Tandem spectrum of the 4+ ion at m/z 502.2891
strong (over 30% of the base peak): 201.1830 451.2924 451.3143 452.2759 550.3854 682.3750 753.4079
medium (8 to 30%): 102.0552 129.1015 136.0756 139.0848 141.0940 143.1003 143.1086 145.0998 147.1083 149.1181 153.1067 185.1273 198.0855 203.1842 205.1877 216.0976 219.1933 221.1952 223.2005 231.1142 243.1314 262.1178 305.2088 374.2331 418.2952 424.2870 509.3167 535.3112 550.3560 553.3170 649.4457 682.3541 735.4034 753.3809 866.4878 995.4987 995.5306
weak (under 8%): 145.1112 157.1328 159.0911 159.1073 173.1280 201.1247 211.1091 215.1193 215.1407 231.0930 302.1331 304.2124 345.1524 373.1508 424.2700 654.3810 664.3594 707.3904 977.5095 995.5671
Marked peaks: 451.3143 is y1 +K(+304.21), 550.3854 is y2 +V, 649.4457 is y3 +V, 452.2759 is b1 +(+304.21)-F, 682.3750 is b3 +TE, 753.4079 is b4 +A, 866.4878 is b5 +L, 995.5306 is b6 +E, 424.2700 is y5-NH3++, 535.3112 is b2-H2O, 664.3594 is b3-H2O, 735.4034 is b4-H2O, 977.5095 is b6-H2O, 424.2870 is a1, 654.3810 is a3, 302.1331 is internal TEA, 102.0552 is Imm-E, 305.2088 is tag ion
Proposed sequence: (+304.21)-FTEALEFNTVVK(+304.21) 0.99
Modifications: an iTRAQ 8-plex tag on the N-terminus and an iTRAQ 8-plex tag on K12 | Chemical formula: C79[13C]14H148N20[15N]2O26 | Matched intensity: 43% | Cleavages seen: 8 of 11 | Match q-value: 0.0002 | Protein: WH2 domain-containing protein (LMOD1, A0ABI7W838) | Species: Felis catus | Neutral mass: 2005.127 Da | Stretches of unproven order: T2-E3, F7-T9

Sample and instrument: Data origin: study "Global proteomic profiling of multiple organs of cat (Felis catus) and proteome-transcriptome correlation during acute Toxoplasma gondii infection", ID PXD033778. The sample was prepared from Felis catus. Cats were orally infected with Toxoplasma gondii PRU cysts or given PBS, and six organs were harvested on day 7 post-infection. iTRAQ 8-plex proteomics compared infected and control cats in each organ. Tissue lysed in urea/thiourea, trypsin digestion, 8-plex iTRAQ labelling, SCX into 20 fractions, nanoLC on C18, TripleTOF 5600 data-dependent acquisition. Sample details: time: 7 days post-infection. The protein sample was treated with trypsin for digestion. For these measurements the instrument was TripleTOF 5600.